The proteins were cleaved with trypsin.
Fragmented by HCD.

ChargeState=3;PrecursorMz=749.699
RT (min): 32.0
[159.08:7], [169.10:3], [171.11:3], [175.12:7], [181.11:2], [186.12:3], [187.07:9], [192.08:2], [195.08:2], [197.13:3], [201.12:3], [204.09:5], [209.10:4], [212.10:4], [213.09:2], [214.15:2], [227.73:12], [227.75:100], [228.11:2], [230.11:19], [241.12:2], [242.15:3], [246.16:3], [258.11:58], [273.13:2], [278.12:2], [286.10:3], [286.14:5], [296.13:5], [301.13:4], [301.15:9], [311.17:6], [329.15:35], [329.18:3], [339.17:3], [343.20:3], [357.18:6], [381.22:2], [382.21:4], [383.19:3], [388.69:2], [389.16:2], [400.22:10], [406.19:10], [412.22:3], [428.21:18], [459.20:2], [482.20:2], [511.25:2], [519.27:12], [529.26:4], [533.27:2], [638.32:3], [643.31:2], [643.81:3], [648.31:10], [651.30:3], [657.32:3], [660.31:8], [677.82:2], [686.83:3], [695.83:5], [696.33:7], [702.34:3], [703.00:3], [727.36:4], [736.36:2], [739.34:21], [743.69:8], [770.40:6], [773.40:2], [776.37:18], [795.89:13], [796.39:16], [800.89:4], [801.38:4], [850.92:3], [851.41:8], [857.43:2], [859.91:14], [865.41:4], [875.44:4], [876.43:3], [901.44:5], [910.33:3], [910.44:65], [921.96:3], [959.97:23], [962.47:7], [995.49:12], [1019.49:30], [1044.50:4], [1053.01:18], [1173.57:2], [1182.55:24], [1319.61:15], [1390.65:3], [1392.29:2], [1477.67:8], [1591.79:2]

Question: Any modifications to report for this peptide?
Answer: Yes, as follows: carbamidomethylation on C19.

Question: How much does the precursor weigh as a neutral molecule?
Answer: The neutral mass is 2246.075 Da, from (m/z − 1.00728) × 3.

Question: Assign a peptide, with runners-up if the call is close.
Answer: AADAVTQISAHYGSVQEIC[Carbamidomethyl]AR [near certain, 99%]

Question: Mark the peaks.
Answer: 159.08 -> internal SA; 171.11 -> internal AV; 175.12 -> y1; 181.11 -> internal AH-CO; 187.07 -> internal AD; 201.12 -> internal VT; 209.10 -> internal AH; 214.15 -> internal QI-CO; 230.11 -> a3; 242.15 -> internal QI; 246.16 -> y2; 258.11 -> b3; 273.13 -> internal HY-CO; 278.12 -> internal SAH-H2O; 286.14 -> internal DAV; 296.13 -> internal SAH; 301.13 -> internal HY; 301.15 -> a4; 311.17 -> internal VTQ-H2O; 329.15 -> b4; 329.18 -> internal VTQ; 339.17 -> internal VQE-H2O; 343.20 -> internal TQI; 357.18 -> internal VQE; 388.69 -> y6++; 389.16 -> y3-NH3; 400.22 -> a5; 406.19 -> y3; 428.21 -> b5; 459.20 -> internal SAHY; 511.25 -> b6-H2O; 519.27 -> y4; 529.26 -> b6; 533.27 -> b11++; 643.31 -> b13++; 643.81 -> b13++ 13C; 648.31 -> y5; 651.30 -> y11-H2O++; 657.32 -> b7; 660.31 -> y11++; 677.82 -> b14-H2O++; 686.83 -> b14++; 695.83 -> y12++; 696.33 -> y12++ 13C; 702.34 -> y19+++; 727.36 -> b15-H2O++; 736.36 -> b15++; 739.34 -> y13++; 743.69 -> parent-H2O+++; 770.40 -> b8; 776.37 -> y6; 795.89 -> y14++; 796.39 -> y14++ 13C; 850.92 -> y15-H2O++; 851.41 -> y15-NH3++; 857.43 -> b9; 859.91 -> y15++; 875.44 -> y7; 901.44 -> y16-H2O++; 910.44 -> y16++; 959.97 -> y17++; 962.47 -> y8; 995.49 -> y18++; 1019.49 -> y9; 1053.01 -> y19++; 1182.55 -> y10; 1319.61 -> y11; 1390.65 -> y12; 1477.67 -> y13